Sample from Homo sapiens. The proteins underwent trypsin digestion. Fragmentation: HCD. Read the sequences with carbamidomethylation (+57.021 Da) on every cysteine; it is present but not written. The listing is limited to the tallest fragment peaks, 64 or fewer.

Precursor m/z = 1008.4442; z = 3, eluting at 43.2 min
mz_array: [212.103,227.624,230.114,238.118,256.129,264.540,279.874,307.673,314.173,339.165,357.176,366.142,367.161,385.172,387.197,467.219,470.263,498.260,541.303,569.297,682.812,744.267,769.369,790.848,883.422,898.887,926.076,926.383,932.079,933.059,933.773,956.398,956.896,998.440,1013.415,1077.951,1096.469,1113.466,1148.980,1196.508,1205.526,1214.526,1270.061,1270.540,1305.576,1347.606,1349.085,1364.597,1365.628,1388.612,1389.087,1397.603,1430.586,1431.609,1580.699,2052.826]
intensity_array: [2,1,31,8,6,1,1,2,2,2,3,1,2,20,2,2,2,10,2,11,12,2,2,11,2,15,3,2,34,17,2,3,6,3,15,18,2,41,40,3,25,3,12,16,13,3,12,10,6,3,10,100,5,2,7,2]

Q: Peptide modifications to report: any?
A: None to report.

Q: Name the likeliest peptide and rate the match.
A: TQPSAELAAENDTDTDSGYGGEAEARPDR [0.99]

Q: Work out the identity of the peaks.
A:
ion	m/z
b2-H2O	212.10
b2	230.11
int PSA-H2O	238.12
int PSA	256.13
y5²⁺	307.67
int AEL	314.17
int PSAE	385.17
y3	387.20
b5-H2O	467.22
int PSAELA	569.30
y13²⁺	682.81
y15²⁺	790.85
y17²⁺	898.89
y27³⁺	932.08
y18²⁺	956.40
y19²⁺	1013.42
y20²⁺	1077.95
y21²⁺	1113.47
y22²⁺	1148.98
y23-H2O²⁺	1196.51
y23²⁺	1205.53
y24²⁺	1270.06
y25²⁺	1305.58
y13-NH3	1347.61
y26²⁺	1349.09
y13	1364.60
y27-H2O²⁺	1388.61
y27-NH3²⁺	1389.09
y27²⁺	1397.60
y15	1580.70